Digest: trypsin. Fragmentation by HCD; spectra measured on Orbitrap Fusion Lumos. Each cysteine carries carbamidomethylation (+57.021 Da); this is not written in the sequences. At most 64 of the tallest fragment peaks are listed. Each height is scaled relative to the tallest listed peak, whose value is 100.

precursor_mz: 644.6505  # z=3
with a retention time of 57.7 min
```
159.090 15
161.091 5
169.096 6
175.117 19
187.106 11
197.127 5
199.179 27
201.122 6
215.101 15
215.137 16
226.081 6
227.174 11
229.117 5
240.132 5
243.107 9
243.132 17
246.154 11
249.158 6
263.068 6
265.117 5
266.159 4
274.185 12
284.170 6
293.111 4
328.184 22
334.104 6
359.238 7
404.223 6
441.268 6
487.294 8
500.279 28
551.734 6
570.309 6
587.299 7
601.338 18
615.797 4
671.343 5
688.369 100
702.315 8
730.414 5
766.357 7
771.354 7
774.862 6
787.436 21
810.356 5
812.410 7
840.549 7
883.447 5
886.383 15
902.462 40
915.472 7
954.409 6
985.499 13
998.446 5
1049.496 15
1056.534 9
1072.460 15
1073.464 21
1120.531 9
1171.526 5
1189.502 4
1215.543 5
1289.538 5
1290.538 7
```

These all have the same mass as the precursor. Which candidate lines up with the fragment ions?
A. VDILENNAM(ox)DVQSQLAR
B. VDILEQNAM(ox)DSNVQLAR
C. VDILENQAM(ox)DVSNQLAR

Answer: C (VDILENQAM(ox)DVSNQLAR). Matched b and y ion counts: 8 for A, 14 for B and 16 for C.

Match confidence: near certain
Fragment matches: 175.117 = y1, 246.154 = y2, 359.238 = y3, 487.294 = y4, 601.338 = y5, 688.369 = y6, 787.436 = y7, 902.462 = y8, 1049.496 = y9, 1120.531 = y10, 215.101 = b2, 328.184 = b3, 441.268 = b4, 570.309 = b5, 812.410 = b7, 883.447 = b8, 671.343 = y6-NH3, 985.499 = y9-CH4SO, 1056.534 = y10-CH4SO, 615.797 = y11-H2O++, 187.106 = a2, 199.179 = int. IL-CO, 201.122 = int. DI-CO, 215.137 = int. LE-CO, 227.174 = int. IL, 229.117 = int. DI, 243.107 = int. NQ, 243.132 = int. LE, 263.068 = int. M(ox)D, 334.104 = int. AM(ox)D